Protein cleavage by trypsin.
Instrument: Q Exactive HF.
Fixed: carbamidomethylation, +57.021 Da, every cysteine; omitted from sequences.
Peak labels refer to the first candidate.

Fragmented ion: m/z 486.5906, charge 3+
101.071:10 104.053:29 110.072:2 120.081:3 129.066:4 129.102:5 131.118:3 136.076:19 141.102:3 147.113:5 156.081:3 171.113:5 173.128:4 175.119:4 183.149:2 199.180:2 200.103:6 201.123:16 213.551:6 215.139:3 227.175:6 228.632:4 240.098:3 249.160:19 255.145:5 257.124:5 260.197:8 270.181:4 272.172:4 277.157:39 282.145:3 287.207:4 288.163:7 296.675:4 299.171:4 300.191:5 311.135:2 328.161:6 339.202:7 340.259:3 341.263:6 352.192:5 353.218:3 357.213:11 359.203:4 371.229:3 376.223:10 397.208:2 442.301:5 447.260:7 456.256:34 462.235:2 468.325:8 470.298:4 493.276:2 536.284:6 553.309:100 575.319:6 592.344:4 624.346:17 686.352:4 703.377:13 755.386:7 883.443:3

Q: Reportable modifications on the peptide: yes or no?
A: No, none to report.

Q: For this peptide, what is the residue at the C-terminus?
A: The residue is arginine (R).

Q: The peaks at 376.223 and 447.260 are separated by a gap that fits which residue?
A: The residue matching the gap of 71.037 is alanine (A), residue mass 71.037.

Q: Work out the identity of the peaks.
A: 175.12 = y1, 272.17 = y2, 359.20 = y3, 456.26 = y4, 228.63 = y4^2, 553.31 = y5, 624.35 = y6, 755.39 = y7, 883.44 = y8, 277.16 = b2, 376.22 = b3, 447.26 = b4, 575.32 = b5, 703.38 = b6, 255.15 = y2-NH3, 536.28 = y5-NH3, 686.35 = b6-NH3, 249.16 = a2, 171.11 = internal VA, 200.10 = internal AQ, 257.12 = internal QQ, 282.15 = internal PPS, 299.17 = internal VAQ, 328.16 = internal AQQ, 462.24 = internal YVAQ, 101.07 = immonium Q, 104.05 = immonium M, 136.08 = immonium Y

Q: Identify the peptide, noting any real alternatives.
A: LYVAQQMAPPSPR
Confidence: 99%

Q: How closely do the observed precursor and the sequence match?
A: Since the calculated m/z is 486.5905, the error works out to +0.2 ppm.